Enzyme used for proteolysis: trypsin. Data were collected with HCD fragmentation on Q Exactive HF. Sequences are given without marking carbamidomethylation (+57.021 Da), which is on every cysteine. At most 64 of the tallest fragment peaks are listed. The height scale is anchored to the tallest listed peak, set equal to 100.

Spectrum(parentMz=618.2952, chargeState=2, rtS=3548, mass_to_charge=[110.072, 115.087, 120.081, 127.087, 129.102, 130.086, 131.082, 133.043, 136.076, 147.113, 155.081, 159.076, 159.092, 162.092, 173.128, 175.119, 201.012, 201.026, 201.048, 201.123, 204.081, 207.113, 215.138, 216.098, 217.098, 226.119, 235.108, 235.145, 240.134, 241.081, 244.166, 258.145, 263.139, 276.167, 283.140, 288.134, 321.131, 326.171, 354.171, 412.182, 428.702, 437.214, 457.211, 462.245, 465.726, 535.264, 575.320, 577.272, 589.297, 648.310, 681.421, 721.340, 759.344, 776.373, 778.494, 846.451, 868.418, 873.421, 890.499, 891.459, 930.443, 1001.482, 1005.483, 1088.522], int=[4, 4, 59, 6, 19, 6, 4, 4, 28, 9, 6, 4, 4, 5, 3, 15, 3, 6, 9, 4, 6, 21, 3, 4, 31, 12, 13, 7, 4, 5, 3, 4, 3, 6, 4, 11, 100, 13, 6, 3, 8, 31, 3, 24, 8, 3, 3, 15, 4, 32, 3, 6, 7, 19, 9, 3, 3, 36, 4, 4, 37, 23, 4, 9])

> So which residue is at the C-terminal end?
Arginine [R].

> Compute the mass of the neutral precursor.
Using (m/z − 1.00728) × 2, the mass is 1234.576 Da.

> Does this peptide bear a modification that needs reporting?
No reportable modification.

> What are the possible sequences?
#1 FSAGPQADWTR - 0.99

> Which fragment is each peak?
{"immonium F": 120.081, "GP-CO internal": 127.087, "SA-CO internal": 131.082, "GP internal": 155.081, "SA internal": 159.076, "immonium W": 159.092, "y1": 175.119, "a2": 207.113, "SAG internal": 216.098, "b2-H2O": 217.098, "PQ internal": 226.119, "b2": 235.108, "y2": 276.167, "GPQ internal": 283.140, "b3-H2O": 288.134, "PQAD internal": 412.182, "y7-NH3++": 428.702, "y7++": 437.214, "y8-NH3++": 457.211, "y3": 462.245, "y8++": 465.726, "y4": 577.272, "y5": 648.310, "y6-NH3": 759.344, "y6": 776.373, "y7": 873.421, "y8": 930.443, "y9": 1001.482, "y10": 1088.522}

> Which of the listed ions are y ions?
y1, y2, y3, y4, y5, y6, y7, y8, y9 and y10.

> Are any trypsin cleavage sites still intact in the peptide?
No, none.

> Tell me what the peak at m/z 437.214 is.
The ion y7++ accounts for m/z 437.214: the last 7 residues (PQADWTR), charge 2+.

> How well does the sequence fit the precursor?
The computed m/z is 618.2938; the error is therefore +2.2 ppm.